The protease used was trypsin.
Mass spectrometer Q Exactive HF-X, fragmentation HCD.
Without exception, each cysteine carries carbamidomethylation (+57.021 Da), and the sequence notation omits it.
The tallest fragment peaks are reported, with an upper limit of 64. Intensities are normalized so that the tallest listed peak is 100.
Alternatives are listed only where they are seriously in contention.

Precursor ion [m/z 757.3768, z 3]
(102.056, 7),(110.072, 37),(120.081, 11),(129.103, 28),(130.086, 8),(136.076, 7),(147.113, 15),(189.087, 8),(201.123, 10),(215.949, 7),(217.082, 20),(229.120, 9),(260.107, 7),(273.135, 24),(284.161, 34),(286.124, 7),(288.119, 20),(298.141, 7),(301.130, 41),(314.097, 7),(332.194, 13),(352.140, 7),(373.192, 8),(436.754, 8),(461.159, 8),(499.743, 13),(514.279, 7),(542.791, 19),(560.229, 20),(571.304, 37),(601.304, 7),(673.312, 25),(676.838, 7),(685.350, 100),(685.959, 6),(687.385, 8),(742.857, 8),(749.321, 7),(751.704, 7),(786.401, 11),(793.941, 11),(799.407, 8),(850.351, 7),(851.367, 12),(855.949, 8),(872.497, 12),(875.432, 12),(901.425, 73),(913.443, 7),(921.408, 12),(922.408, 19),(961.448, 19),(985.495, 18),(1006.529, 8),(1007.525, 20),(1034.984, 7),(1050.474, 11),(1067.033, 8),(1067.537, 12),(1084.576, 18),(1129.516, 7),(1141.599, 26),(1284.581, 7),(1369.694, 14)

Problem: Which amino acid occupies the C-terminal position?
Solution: Lysine, K.

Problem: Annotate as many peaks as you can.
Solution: imm. H (110.07); y1-H2O (129.10); y1-NH3 (130.09); imm. Y (136.08); y1 (147.11); LD-CO internal (201.12); LD internal (229.12); CV internal (260.11); a2 (273.14); PMG internal (286.12); b2 (301.13); y3 (332.19); CVI internal (373.19); y8++ (436.75); b3 (461.16); b8++ (499.74); y10++ (542.79); b4 (560.23); y11++ (571.30); b5 (673.31); y13-NH3++ (676.84); y13++ (685.35); y6 (687.39); y14++ (742.86); p-NH3+++ (751.70); b6 (786.40); y15++ (799.41); y16++ (855.95); y8 (872.50); b7 (901.43); b17-NH3++ (961.45); y18++ (985.50); y19++ (1067.03); y19++ M+1 (1067.54); y10 (1084.58); b9 (1129.52); y11 (1141.60); y13 (1369.69)

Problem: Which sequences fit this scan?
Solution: HYCVILDPMGPDGKNQLGQK (secure)

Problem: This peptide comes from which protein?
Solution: Major vault protein (Mvp, Q9EQK5), residues 280 to 299.

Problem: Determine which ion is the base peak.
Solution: m/z 685.350 corresponds to y13++, i.e. the last 13 residues (PMGPDGKNQLGQK), charge 2+.

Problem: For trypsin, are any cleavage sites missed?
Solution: Yes: after K14 (1 in all).